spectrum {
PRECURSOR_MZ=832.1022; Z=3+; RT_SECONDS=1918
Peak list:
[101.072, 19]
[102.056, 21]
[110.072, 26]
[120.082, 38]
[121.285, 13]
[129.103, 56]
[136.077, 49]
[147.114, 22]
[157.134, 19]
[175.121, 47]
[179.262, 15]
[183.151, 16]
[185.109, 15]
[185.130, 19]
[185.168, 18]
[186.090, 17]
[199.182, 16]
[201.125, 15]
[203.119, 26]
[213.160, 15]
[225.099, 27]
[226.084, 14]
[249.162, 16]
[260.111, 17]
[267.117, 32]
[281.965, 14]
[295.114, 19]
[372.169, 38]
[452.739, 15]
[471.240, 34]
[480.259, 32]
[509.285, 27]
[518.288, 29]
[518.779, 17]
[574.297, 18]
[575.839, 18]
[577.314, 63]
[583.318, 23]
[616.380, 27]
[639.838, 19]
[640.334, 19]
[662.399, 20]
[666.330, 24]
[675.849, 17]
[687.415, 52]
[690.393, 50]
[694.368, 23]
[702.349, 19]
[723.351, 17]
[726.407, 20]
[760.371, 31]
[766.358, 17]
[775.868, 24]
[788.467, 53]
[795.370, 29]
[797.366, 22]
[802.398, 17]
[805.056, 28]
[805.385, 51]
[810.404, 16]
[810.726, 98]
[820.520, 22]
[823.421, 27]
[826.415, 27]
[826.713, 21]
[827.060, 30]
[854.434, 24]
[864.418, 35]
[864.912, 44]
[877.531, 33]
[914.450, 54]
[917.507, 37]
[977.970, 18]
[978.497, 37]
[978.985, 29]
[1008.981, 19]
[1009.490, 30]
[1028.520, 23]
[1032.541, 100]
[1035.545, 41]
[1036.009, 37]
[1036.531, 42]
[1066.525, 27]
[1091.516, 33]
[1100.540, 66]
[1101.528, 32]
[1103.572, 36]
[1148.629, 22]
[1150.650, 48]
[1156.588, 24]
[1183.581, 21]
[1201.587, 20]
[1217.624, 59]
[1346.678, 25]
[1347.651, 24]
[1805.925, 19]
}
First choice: IPGATHIPFTLENADETAQTIVR
Certainty: good
Precursor mass error: -0.6 ppm
Source protein: Carbon monoxide dehydrogenase (DEACI_1092, A0A8S0W798)
Residues: 357-379
Protein's organism: Acididesulfobacillus acetoxydans
Neutral mass: 2493.285 Da
Order taken from the database: I1-H6, F9-T10, Q19-V22
Matched peaks: 1032.541 y9 | 577.314 b6 | 1217.624 y11 | 788.467 y7 | 687.415 y6 | 690.393 b7 | 175.121 y1 | 1035.545 b10 | 120.082 imm(F) | 917.507 y8 | 1103.572 y10 | 518.288 b10++ | 616.380 y5 | 509.285 b10-H2O++ | 826.415 p-NH3+++ | 110.072 imm(H) | 1346.678 y12 | 854.434 y15++ | 1148.629 b11 | 102.056 imm(E) | 662.399 a7 | 702.349 int. PFTLEN | 101.072 imm(Q) | 183.151 a2

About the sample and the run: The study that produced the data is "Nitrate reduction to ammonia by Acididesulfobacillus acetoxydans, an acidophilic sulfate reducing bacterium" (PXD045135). The analysed material came from Acididesulfobacillus acetoxydans. The digest was prepared with trypsin. Instrument and fragmentation method: Orbitrap Exploris 480, HCD.